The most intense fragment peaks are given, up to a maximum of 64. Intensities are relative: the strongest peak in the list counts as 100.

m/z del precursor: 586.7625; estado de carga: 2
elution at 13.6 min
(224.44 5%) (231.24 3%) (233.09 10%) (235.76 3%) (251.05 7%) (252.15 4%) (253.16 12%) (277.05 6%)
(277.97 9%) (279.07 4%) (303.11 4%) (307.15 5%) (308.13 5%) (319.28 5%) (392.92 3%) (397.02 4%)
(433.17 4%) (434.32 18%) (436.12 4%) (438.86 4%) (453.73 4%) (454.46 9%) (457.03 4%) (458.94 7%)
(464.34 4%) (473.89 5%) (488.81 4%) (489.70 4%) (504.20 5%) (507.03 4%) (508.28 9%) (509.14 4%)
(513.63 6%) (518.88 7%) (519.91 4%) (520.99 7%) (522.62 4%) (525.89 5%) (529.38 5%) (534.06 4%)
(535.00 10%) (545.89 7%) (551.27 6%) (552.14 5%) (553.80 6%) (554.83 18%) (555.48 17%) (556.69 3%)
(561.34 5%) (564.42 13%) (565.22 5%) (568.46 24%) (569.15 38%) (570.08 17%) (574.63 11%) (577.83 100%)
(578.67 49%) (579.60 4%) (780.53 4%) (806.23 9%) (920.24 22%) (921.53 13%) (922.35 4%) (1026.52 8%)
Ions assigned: y(4) at 504.20, y(7) +SNT at 806.23, y(8) +N at 920.24, b(2) +DH at 253.16, b(4) +NS at 454.46, b(5) +N at 568.46, b(9) at 1026.52, b(4)-H2O at 436.12, b(5)-NH3 at 551.27, parent-H2O^2 at 577.83
First choice: DHNSNTEVEK, near certain
PTMs: none | Elemental formula: C46H73N15O21 | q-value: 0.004 | From protein: E3 ubiquitin-protein ligase RNF213 (Rnf213, E9Q555) | Protein positions: 1563-1572 | Order not fixed by the main ion series: D1-H2, E7-E9

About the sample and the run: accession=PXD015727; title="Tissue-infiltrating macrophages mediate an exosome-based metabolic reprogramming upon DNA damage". The sample analysed here came from Mus musculus. Protease for the digest: trypsin. The mass spectrometer was LTQ Orbitrap. The fragment scans are low resolution (about ±0.5 m/z).